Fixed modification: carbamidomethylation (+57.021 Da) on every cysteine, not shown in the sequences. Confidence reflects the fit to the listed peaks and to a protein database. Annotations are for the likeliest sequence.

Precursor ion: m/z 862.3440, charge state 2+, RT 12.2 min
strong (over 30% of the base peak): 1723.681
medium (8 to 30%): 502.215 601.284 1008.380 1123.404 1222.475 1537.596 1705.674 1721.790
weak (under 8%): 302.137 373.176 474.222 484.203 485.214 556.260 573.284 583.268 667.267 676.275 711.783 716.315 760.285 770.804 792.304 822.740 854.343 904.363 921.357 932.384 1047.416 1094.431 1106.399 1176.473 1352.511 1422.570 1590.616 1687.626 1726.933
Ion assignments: 792.30 y6; 921.36 y7; 1008.38 y8; 1123.40 y9; 1222.48 y10; 676.28 y11^2+; 1422.57 y12; 711.78 y12^2+; 1537.60 y13; 302.14 b3; 373.18 b4; 502.22 b5; 601.28 b6; 716.32 b7; 932.38 b9; 1047.42 b10; 1176.47 b11; 1106.40 y9-NH3; 667.27 y11-H2O^2+; 760.29 y13-H2O^2+; 484.20 b5-H2O; 583.27 b6-H2O; 474.22 a5; 1723.68 precursor
Top hit: SVDAEVDSEDEDEER
Confidence in the match: almost certain, 99%
Mods: none; Precursor mass error: +1.8 ppm; Explained intensity: 83%; Bond coverage: 10 of 14

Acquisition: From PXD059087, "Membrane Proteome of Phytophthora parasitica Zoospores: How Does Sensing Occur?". organism=Phytophthora nicotianae. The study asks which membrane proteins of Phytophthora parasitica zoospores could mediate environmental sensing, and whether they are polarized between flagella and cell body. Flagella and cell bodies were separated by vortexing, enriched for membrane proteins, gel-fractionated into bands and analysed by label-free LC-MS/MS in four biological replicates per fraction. The peptides come from proteins digested with trypsin. Run on timsTOF Pro.